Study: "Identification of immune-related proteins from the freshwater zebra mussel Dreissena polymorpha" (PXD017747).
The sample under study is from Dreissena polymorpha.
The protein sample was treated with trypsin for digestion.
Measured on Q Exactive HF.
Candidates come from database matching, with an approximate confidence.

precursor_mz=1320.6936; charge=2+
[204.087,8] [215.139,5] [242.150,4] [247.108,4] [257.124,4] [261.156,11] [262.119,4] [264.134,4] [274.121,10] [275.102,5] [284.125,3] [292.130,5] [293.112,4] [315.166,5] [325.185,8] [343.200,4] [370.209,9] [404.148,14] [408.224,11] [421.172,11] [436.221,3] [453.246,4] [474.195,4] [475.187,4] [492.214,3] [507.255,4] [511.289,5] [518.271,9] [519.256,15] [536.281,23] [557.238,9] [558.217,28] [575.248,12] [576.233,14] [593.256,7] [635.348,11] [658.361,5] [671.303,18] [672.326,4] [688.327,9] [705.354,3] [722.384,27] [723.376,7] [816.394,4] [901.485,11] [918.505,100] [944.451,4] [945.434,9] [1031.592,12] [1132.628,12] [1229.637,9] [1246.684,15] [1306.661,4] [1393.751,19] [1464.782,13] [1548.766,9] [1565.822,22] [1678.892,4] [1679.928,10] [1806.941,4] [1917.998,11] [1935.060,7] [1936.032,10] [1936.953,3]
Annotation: y(2) at 261.156 | y(3) at 408.224 | y(4) at 536.281 | y(5) at 635.348 | y(6) at 722.384 | y(8) at 918.505 | y(9) at 1031.592 | y(10) at 1132.628 | y(11) at 1246.684 | y(12) at 1393.751 | y(13) at 1464.782 | y(14) at 1565.822 | y(15) at 1678.892 | y(17) at 1935.060 | b(2) at 292.130 | b(3) at 421.172 | b(4) at 492.214 | b(5) at 593.256 | y(4)-H2O at 518.271 | y(4)-NH3 at 519.256 | y(6)-NH3 at 705.354 | y(8)-NH3 at 901.485 | y(17)-NH3 at 1917.998 | b(2)-H2O at 274.121 | b(2)-NH3 at 275.102 | b(3)-NH3 at 404.148 | b(4)-H2O at 474.195 | b(4)-NH3 at 475.187 | b(5)-H2O at 575.248 | b(5)-NH3 at 576.233 | b(6)-H2O at 688.327 | b(7)-H2O at 816.394 | b(8)-H2O at 944.451 | b(8)-NH3 at 945.434 | b(11)-H2O at 1229.637 | a(2) at 264.134 | int TI at 215.139 | int IQ at 242.150 | int QQ at 257.124 | int FN at 262.119 | int YE at 293.112 | int SVQ at 315.166 | int TIQ-H2O at 325.185 | int TIQ at 343.200 | int IQQ at 370.209 | int PVSVQ at 511.289 | int PVSVQF at 658.361
Best match: QYEATIQQITAFNTLPVSVQFNK
Reliability: confident
Close rivals: none
Modifications: none | Error: +5.0 ppm | Share of listed intensity explained: 80% | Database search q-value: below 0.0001 | Organism: Dreissena polymorpha | Neutral mass: 2639.373 Da | Order taken from the database: Q1-Y2, P16-V17, N22-K23